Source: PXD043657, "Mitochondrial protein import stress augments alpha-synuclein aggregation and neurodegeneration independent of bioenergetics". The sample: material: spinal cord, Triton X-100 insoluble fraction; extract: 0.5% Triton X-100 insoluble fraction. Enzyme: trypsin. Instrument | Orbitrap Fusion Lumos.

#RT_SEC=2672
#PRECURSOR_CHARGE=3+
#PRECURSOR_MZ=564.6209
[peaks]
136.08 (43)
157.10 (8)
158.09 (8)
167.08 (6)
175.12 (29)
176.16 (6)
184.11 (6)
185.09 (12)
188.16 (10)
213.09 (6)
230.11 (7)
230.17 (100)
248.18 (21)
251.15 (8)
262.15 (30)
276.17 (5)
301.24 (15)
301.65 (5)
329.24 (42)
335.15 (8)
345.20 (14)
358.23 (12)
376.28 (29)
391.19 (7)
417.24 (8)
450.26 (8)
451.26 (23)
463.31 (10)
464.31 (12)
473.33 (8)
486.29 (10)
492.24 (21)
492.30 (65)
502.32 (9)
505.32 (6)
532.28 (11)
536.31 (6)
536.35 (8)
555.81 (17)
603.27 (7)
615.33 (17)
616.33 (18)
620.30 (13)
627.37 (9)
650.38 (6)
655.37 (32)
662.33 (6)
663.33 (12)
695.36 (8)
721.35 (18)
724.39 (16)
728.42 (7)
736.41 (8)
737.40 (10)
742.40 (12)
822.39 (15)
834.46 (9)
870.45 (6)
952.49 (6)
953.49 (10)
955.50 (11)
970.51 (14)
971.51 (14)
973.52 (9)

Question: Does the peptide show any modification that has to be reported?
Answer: Yes, the peptide has a TMT 6/10/11-plex tag on the N-terminus.

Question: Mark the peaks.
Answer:
175.12 → y1
262.15 → y2
391.19 → y3
492.24 → y4
620.30 → y5
721.35 → y6
822.39 → y7
329.24 → b1
492.30 → b2
655.37 → b3
742.40 → b4
870.45 → b5
971.51 → b6
158.09 → y1-NH3
603.27 → y5-NH3
301.65 → y5-H2O(2+)
724.39 → b4-H2O
953.49 → b6-H2O
301.24 → a1
464.31 → a2
627.37 → a3
230.11 → internal-QT
136.08 → imm. Y
230.17 → tag ion

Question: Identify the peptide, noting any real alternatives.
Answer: [+229.1629]-VYYSQTTQTESR - 99%

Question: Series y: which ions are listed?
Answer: y1, y2, y3, y4, y5, y6 and y7.